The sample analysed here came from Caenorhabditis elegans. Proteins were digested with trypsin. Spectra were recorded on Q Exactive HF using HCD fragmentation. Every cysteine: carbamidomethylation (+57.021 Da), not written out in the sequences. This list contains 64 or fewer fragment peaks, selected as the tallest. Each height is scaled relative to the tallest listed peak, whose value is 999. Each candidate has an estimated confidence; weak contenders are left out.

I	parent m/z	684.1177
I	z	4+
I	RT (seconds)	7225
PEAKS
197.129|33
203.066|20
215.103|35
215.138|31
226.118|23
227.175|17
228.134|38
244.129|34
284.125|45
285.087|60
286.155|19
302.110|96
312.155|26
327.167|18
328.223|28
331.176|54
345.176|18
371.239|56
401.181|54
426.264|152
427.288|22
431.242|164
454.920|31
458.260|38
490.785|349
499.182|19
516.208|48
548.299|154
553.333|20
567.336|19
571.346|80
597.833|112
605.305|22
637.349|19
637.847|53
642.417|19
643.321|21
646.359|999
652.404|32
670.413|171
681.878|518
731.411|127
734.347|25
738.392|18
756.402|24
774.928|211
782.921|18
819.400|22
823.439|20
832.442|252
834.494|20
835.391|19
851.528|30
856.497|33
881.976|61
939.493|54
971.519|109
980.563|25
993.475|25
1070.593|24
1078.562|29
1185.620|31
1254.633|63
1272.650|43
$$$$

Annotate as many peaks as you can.
y3	371.239
y8	851.528
y8^2+	426.264
y9	980.563
y9^2+	490.785
y10^2+	548.299
y11^2+	597.833
y12^2+	646.359
y12^3+	431.242
y13^2+	681.878
y13^3+	454.920
y14^2+	731.411
y15^2+	774.928
y16^2+	832.442
y17^2+	881.976
y18^2+	939.493
b2	244.129
b3	345.176
b4	458.260
b5	571.346
b6	670.413
b7	856.497
b8	971.519
b9	1070.593
b10	1185.620
b11	1272.650
y5-NH3	567.336
y8-NH3	834.494
y10-NH3	1078.562
y12-H2O^2+	637.349
y12-NH3^2+	637.847
y16-H2O^2+	823.439
b2-H2O	226.118
b3-H2O	327.167
b5-H2O	553.333
b6-H2O	652.404
b11-H2O	1254.633
a6	642.417
PV internal	197.129
DS internal	203.066
DV internal	215.103
TI internal	215.138
IL internal	227.175
EGP internal	284.125
VW internal	286.155
PVD internal	312.155
TIL internal	328.223
VWD internal	401.181
TILV internal	427.288
WDVD internal	516.208

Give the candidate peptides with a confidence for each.
DKTILVWDVDSVAPVDEGPIGRPVR
Match confidence: very strong

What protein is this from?
Small ribosomal subunit protein RACK1 (rack-1, Q21215), residues 39 to 63.

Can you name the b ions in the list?
b2, b3, b4, b5, b6, b7, b8, b9, b10 and b11.

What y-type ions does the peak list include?
y3, y8, y9, y10, y11, y12, y13, y14, y15, y16, y17 and y18.